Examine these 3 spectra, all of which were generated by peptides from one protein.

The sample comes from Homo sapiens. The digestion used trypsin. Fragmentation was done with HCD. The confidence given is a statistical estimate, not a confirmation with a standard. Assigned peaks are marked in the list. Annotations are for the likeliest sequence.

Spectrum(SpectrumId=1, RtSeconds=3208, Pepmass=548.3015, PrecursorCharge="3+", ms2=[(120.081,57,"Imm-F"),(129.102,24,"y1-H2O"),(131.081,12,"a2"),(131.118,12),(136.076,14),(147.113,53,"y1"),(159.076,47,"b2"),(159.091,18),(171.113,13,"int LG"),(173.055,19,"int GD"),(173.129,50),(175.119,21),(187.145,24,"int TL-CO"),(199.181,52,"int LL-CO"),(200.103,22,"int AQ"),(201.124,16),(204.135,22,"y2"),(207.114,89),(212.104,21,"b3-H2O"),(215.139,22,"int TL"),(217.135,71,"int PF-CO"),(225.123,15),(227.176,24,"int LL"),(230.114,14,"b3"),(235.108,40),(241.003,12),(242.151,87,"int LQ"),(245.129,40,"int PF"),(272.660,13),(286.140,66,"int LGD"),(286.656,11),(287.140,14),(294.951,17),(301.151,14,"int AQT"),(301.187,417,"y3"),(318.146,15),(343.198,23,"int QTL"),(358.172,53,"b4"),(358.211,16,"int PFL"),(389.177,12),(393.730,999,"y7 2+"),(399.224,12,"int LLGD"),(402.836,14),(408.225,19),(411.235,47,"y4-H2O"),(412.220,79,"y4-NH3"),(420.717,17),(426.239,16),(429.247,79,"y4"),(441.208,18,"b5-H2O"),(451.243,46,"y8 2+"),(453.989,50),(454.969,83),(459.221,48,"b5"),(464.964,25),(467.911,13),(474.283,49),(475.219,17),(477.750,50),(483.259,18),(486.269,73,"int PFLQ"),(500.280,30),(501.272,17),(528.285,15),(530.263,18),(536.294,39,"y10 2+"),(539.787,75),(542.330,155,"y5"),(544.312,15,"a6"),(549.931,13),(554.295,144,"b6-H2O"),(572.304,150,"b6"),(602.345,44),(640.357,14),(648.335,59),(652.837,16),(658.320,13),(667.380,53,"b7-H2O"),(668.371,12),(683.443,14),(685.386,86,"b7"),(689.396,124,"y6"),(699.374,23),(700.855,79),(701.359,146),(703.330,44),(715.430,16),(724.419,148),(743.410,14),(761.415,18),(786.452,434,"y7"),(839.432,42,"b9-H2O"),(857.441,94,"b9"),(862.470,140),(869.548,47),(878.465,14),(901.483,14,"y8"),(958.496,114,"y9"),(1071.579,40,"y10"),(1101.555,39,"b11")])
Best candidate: ASAQTLLGDPFLQPGK (good)

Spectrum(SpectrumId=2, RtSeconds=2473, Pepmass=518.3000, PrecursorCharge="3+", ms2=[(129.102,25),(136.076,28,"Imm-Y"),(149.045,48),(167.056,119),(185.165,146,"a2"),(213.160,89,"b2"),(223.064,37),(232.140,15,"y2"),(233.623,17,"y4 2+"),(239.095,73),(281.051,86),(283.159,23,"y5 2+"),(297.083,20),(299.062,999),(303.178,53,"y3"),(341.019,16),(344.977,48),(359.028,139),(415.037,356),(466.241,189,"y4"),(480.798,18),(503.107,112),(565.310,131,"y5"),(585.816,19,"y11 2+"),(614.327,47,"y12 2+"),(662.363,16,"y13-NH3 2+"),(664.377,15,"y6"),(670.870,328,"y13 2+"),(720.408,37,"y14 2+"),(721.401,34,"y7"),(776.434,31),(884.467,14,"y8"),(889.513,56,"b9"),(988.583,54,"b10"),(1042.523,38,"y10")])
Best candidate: LVLGKGTYGVVYAGR (firm)

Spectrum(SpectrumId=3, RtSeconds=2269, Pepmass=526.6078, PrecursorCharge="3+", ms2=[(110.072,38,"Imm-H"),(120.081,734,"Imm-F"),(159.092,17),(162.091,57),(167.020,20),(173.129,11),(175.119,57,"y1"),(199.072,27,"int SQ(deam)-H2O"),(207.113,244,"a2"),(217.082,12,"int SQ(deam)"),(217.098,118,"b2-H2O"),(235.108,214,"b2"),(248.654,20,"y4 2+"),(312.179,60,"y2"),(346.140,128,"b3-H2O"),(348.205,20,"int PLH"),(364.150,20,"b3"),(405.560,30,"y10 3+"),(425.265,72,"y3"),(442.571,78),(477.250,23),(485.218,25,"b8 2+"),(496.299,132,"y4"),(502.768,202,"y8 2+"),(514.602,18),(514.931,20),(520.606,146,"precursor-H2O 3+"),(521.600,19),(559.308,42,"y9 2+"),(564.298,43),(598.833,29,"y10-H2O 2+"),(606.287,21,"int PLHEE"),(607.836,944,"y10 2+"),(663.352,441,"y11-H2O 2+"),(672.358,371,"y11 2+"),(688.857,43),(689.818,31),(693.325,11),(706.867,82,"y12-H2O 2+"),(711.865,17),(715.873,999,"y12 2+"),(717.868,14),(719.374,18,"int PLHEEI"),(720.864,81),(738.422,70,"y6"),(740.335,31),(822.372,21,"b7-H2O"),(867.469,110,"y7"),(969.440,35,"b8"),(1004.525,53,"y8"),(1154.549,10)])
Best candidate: FSQ(deam)PLHEEIALHR (firm)

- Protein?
  Mitogen-activated protein kinase kinase kinase 6 (MAP3K6, O95382).

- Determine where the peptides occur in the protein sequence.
  LVLGKGTYGVVYAGR (652-666), FSQPLHEEIALHR (686-698), ASAQTLLGDPFLQPGK (895-910).

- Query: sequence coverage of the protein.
  Coverage = 44/1288 residues = 3%.